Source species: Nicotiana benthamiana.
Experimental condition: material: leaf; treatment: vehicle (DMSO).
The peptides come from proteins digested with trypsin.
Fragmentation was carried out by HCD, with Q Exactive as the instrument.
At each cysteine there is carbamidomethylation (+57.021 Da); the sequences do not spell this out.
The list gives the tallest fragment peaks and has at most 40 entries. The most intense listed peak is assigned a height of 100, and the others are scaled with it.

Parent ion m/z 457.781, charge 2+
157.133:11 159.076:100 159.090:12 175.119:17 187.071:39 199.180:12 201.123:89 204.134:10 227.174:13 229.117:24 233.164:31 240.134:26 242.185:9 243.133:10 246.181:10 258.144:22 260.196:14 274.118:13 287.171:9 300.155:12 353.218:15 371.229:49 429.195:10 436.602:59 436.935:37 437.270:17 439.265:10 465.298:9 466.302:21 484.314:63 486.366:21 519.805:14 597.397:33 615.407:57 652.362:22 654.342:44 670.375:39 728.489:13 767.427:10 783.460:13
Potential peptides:
- DAIEKLLI [0.99]
Modified residues: none; Calculated monoisotopic mass: 913.5484 Da; Bonds covered: 5 of 7
Ion assignments:
159.076  a2
187.071  b2
227.174  y2-H2O
300.155  b3
353.218  int. IEK-H2O
371.229  int. IEK
429.195  b4
484.314  int. IEKL
486.366  y4
597.397  y5-H2O
615.407  y5
652.362  b6-H2O
670.375  b6
728.489  y6
783.460  b7